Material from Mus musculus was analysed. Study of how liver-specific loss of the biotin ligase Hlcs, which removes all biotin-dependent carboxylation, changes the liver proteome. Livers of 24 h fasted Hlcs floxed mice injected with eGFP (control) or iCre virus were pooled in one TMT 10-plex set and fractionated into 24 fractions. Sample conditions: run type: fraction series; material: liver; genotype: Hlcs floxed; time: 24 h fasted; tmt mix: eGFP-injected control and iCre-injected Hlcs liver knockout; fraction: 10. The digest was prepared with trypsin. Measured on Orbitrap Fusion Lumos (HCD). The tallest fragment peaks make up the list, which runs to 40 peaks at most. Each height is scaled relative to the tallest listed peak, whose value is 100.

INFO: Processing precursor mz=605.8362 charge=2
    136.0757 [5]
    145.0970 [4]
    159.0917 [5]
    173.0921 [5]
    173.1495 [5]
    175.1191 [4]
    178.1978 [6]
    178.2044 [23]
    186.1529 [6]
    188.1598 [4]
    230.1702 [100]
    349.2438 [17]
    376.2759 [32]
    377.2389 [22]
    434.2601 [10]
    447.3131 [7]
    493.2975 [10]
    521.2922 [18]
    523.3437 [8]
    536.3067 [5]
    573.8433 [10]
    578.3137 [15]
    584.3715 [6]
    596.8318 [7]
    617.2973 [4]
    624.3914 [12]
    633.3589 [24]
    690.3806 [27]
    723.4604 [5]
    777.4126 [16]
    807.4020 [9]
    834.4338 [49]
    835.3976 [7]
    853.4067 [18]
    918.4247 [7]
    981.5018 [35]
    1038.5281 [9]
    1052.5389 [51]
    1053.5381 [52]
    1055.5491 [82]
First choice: (tmt)-FGSGPC(cam)K(tmt), high, 99%
PTMs: a TMT 6/10/11-plex tag on the N-terminus, carbamidomethylation on C6 and a TMT 6/10/11-plex tag on K7
Molecular formula: C48[13C]8H89N11[15N]2O14S
Monoisotopic mass: 1209.6582 Da
Precursor mass error: -0.3 ppm
Bond coverage: 6 of 6
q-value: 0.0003
Neutral mass: 1209.658 Da
Residues the ladder does not order: none
Peak labels:
ion	m/z
tag ion	230.1702
y6	834.4338
y1	376.2759
y4	690.3806
y3	633.3589
b1	377.2389
b3	521.2922
a1	349.2438
y5	777.4126
b4	578.3137
a3	493.2975
b2	434.2601
a6	807.4020
precursor-H2O^2	596.8318
b6	835.3976
y2	536.3067